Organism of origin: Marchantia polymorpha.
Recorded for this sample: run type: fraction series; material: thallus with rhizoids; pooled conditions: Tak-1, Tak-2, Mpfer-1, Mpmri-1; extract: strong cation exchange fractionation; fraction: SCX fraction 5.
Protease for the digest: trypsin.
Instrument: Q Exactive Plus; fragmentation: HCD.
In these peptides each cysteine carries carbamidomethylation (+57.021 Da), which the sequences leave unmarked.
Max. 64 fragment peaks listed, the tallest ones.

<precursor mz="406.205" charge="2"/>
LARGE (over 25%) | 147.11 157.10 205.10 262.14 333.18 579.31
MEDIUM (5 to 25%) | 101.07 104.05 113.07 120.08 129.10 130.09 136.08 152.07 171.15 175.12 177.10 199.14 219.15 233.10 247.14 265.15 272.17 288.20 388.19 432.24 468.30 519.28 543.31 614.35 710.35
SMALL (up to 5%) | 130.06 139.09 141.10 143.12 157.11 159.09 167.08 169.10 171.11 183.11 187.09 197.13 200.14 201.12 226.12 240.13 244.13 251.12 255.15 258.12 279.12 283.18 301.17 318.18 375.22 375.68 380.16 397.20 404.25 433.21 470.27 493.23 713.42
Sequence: TMFVADK
Probability: 0.99
Modifications: none
Monoisotopic mass: 810.3946 Da
Explained intensity: 55%
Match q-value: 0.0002
Neutral mass: 810.395 Da
Fragment matches:
- 147.11: y1
- 262.14: y2
- 333.18: y3
- 432.24: y4
- 579.31: y5
- 710.35: y6
- 233.10: b2
- 380.16: b3
- 129.10: y1-H2O
- 130.09: y1-NH3
- 244.13: y2-H2O
- 205.10: a2
- 143.12: internal VA-CO
- 171.11: internal VA
- 219.15: internal FV-CO
- 247.14: internal FV
- 251.12: internal MF-CO
- 279.12: internal MF
- 318.18: internal FVA
- 433.21: internal FVAD
- 104.05: immonium M
- 120.08: immonium F